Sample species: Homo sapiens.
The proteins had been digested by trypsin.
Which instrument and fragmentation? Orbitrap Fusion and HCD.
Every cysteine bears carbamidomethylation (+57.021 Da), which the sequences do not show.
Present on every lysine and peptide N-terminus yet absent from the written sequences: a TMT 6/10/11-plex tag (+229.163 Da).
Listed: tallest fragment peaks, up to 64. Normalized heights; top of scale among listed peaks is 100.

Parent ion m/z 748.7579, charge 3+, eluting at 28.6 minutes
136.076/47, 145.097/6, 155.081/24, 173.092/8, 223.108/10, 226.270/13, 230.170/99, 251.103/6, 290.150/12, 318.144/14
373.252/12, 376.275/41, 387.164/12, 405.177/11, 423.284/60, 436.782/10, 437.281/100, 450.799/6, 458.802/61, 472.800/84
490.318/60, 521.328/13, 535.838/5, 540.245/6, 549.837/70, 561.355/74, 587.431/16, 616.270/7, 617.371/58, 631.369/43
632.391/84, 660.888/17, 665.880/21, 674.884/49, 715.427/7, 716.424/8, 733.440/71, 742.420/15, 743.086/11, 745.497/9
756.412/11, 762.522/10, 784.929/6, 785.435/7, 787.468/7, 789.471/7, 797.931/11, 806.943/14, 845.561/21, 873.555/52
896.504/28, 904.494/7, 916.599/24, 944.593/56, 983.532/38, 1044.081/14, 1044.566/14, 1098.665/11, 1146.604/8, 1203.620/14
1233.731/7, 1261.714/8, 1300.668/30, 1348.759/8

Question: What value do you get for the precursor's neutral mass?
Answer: The value is 2243.252 Da, the product of (m/z − 1.00728) and 3.

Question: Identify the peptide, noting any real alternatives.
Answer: KTGQAPGYSYTAANK (very high)

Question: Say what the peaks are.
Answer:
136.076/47 imm. Y, 145.097/6 TA-CO internal, 155.081/24 PG internal, 173.092/8 TA internal, 223.108/10 YS-CO internal, 226.270/13 unknown, 230.170/99 tag ion, 251.103/6 YS internal, 290.150/12 unknown, 318.144/14 PGY internal
373.252/12 b3++, 376.275/41 y1, 387.164/12 unknown, 405.177/11 PGYS internal, 423.284/60 unknown, 436.782/10 unknown, 437.281/100 b4++, 450.799/6 unknown, 458.802/61 unknown, 472.800/84 b5++
490.318/60 y2, 521.328/13 b6++, 535.838/5 unknown, 540.245/6 unknown, 549.837/70 b7++, 561.355/74 y3, 587.431/16 b1, 616.270/7 unknown, 617.371/58 unknown, 631.369/43 b8++
632.391/84 y4, 660.888/17 unknown, 665.880/21 b9-H2O++, 674.884/49 b9++, 715.427/7 y5-H2O, 716.424/8 unknown, 733.440/71 y5, 742.420/15 unknown, 743.086/11 p-NH3+++, 745.497/9 b3
756.412/11 b10++, 762.522/10 unknown, 784.929/6 unknown, 785.435/7 unknown, 787.468/7 unknown, 789.471/7 unknown, 797.931/11 b11-H2O++, 806.943/14 b11++, 845.561/21 a4, 873.555/52 b4
896.504/28 y6, 904.494/7 unknown, 916.599/24 a5, 944.593/56 b5, 983.532/38 y7, 1044.081/14 unknown, 1044.566/14 unknown, 1098.665/11 b7, 1146.604/8 y8, 1203.620/14 y9
1233.731/7 unknown, 1261.714/8 unknown, 1300.668/30 y10, 1348.759/8 b9

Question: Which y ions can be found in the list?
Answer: y1, y2, y3, y4, y5, y6, y7, y8, y9 and y10.